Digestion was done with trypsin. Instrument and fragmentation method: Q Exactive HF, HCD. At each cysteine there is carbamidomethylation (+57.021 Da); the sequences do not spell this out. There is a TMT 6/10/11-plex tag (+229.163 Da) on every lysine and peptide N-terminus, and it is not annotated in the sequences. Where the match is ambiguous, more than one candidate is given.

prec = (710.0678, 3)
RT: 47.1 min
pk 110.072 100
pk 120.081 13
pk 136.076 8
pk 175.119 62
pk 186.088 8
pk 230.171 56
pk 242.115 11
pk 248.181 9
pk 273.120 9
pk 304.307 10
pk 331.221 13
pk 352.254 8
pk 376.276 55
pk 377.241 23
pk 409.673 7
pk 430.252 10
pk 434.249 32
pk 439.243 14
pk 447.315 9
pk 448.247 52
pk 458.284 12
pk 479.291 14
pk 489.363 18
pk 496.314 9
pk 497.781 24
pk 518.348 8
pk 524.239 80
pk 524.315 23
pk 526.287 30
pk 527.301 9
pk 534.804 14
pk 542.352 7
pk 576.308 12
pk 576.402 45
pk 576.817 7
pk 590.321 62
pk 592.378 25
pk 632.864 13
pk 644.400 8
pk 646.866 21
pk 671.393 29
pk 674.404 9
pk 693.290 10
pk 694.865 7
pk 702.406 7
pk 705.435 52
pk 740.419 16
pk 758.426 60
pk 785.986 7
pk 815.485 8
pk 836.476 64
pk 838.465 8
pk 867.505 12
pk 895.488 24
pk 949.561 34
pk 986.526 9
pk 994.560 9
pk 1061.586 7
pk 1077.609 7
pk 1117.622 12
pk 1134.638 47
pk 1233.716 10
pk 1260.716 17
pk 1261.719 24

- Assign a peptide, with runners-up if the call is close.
  AQLESHVGQLMESLK (confidence 99%)

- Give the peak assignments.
  110.072 -> imm. H, 836.476 -> y5, 590.321 -> b9(2+), 758.426 -> b5, 230.171 -> intact tag, 376.276 -> y1, 448.247 -> b6(2+), 705.435 -> y4, 1134.638 -> y8, 949.561 -> y6, 526.287 -> b8(2+), 671.393 -> b4, 895.488 -> b6, 497.781 -> b7(2+), 646.866 -> b10(2+), 489.363 -> y2, 740.419 -> b5-H2O, 439.243 -> b6-H2O(2+), 1117.622 -> y8-NH3, 1233.716 -> y9, 994.560 -> b7, 186.088 -> internal-GQ, 1077.609 -> y7, 542.352 -> b3

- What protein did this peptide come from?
  Golgin subfamily A member 2 (Golga2, Q62839), residues 373 to 387.